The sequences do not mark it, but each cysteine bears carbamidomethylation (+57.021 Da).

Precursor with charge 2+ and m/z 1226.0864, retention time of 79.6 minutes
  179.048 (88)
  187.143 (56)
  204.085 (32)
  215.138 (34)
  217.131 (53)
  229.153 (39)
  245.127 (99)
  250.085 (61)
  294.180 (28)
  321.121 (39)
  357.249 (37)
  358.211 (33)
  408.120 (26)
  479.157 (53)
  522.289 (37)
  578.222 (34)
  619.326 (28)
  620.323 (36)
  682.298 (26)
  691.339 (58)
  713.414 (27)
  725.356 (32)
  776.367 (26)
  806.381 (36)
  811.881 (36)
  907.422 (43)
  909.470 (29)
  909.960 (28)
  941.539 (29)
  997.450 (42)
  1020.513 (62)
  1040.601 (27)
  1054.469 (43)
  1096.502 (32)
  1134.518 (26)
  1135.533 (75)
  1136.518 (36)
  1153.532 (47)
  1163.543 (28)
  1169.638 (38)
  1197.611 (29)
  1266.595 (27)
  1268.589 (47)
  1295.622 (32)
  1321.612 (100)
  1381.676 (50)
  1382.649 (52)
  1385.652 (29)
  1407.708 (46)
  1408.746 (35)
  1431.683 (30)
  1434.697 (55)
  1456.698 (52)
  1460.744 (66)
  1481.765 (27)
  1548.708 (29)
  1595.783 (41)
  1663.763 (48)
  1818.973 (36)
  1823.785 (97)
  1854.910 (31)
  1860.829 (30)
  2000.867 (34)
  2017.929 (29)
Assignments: y1 (179.048) | y2 (250.085) | b13²⁺ (691.339) | a2 (187.143) | b13 (1381.676) | b12 (1268.589) | b15 (1595.783) | y3 (321.121) | b2 (215.138) | b18 (1854.910) | b19 (2017.929)
Ranked matches:
* TLLGPAFAECHALVDSTAYLAAC (90%)
Modifications: only the fixed ones | Bond coverage: 9 of 22 | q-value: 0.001 | Organism: Homo sapiens | Specificity: one end was not made by the enzyme | Order not shown by the fragments: T1-L2, L3-A12, V14-D15, S16-A18

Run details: Source species: Homo sapiens. Saliva from people presenting with symptoms suggestive of tuberculosis was profiled by label-free shotgun proteomics to find candidate diagnostic protein biomarkers. Eleven confirmed TB cases were age-matched with eleven patients with other respiratory diseases, and pooled TB and non-TB samples were also run. Sample conditions: material: saliva. The peptides come from proteins digested with trypsin. Acquisition: HCD on Q Exactive.